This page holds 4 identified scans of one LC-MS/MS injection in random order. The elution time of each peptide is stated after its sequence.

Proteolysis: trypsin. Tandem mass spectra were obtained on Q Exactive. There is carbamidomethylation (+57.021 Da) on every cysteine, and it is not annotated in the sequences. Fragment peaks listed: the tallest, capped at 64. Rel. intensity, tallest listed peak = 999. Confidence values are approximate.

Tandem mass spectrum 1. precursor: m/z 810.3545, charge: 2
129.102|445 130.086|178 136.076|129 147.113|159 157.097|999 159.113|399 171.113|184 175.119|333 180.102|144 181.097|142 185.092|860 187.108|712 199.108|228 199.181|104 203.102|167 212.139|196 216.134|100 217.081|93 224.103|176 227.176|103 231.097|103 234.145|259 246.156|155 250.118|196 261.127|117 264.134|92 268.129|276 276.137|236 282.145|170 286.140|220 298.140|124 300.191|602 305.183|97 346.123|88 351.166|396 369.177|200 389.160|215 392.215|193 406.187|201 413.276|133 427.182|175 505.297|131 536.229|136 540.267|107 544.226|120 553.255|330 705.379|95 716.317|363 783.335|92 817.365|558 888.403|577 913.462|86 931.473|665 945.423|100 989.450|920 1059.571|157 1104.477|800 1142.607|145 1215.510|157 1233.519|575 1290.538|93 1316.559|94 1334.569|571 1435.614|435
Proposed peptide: SPTTEDTATYFCAR - very strong, 99%
Ion assignments:
157.097	a2+
989.450	y8+
185.092	b2+
1104.477	y9+
888.403	y7+
1233.519	y10+
1334.569	y11+
817.365	y6+
1435.614	y12+
716.317	y5+
175.119	y1+
553.255	y4+
268.129	b3-H2O+
199.108	internal PT
286.140	b3+
389.160	y3-NH3+
406.187	y3+
369.177	b4-H2O+
171.113	internal PT-CO
203.102	internal TT
1215.510	y10-H2O+
246.156	y2+
181.097	internal PT-H2O
536.229	y4-NH3+
136.076	immonium Y
544.226	y9-NH3++
231.097	internal TE
1316.559	y11-H2O+
217.081	internal DT
346.123	internal TED
Recorded at 48.9 min

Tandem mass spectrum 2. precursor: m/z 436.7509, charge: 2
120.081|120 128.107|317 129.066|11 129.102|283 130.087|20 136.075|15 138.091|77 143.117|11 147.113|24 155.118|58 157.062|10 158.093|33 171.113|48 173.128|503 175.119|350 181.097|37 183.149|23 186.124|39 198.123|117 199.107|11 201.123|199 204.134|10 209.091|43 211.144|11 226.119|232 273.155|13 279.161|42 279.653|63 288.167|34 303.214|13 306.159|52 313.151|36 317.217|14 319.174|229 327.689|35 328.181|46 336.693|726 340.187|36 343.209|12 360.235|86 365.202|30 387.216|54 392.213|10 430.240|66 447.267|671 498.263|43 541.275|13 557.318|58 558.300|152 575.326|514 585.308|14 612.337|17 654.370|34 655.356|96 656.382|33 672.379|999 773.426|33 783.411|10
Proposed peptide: VTPQSGKR - very strong, 99%
Ion assignments:
672.379	y6+
336.693	y6++
447.267	y4+
575.326	y5+
173.128	a2+
175.119	y1+
226.119	internal PQ
201.123	b2+
558.300	y5-NH3+
198.123	internal PQ-CO
655.356	y6-NH3+
360.235	y3+
430.240	y4-NH3+
279.653	y5-NH3++
557.318	y5-H2O+
387.216	y7++
171.113	internal TP-CO
328.181	y6-NH3++
279.161	y5-H2O++
186.124	internal GK
181.097	internal TP-H2O
313.151	internal PQS
327.689	y6-H2O++
288.167	y5++
654.370	y6-H2O+
773.426	y7+
158.093	y1-NH3+
273.155	internal SGK
303.214	y2+
343.209	y3-NH3+
199.107	internal TP
Recorded at 26.8 min

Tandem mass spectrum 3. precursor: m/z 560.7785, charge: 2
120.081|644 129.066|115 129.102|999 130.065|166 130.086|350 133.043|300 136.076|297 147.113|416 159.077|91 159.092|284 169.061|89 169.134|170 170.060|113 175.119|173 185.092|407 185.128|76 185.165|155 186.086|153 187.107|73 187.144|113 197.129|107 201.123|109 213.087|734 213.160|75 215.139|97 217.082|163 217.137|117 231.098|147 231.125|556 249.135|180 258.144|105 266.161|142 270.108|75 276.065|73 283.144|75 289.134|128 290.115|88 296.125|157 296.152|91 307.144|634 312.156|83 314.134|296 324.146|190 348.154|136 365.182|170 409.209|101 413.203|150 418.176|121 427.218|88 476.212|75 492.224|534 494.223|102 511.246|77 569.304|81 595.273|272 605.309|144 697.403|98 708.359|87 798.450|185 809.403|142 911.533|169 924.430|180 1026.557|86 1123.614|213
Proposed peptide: VPDTITEW(+31.99)K - strong, 90%
Ion assignments:
129.102	y1-H2O+
147.113	y1+
130.086	y1-NH3+
314.134	internal PDT
159.092	immonium W
595.273	y4+
924.430	y7+
169.134	a2+
365.182	y2+
296.125	internal PDT-H2O
413.203	b4+
809.403	y6+
348.154	y2-NH3+
289.134	y4-H2O++
197.129	b2+
494.223	y3+
427.218	internal PDTI
708.359	y5+
312.156	b3+
511.246	y8++
476.212	y3-H2O+
Recorded at 53.0 min

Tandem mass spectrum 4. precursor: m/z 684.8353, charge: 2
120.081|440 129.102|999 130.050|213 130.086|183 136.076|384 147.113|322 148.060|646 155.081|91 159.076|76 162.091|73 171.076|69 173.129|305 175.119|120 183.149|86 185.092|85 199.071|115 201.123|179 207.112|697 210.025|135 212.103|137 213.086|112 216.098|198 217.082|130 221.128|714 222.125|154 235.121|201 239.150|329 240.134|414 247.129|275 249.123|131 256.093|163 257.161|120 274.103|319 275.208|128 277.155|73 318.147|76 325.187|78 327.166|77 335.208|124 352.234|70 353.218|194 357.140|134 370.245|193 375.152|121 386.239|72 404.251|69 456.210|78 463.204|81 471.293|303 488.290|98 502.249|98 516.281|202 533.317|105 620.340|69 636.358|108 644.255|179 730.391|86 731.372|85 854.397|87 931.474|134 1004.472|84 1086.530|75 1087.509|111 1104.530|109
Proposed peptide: QKLYSQTGDTVE - very strong, 99%
Ion assignments:
148.060	y1+
240.134	b2-NH3+
136.076	immonium Y
239.150	b2-H2O+
274.103	internal TGD
247.129	y2+
130.050	y1-H2O+
516.281	b4-NH3+
353.218	b3-NH3+
370.245	b3+
256.093	internal TGD-H2O
375.152	internal TGDT
257.161	b2+
1104.530	b10-H2O+
502.249	b9-H2O++
730.391	b6-H2O+
731.372	b6-NH3+
1004.472	b9-NH3+
463.204	y4+
352.234	b3-H2O+
620.340	b5+
Recorded at 33.9 min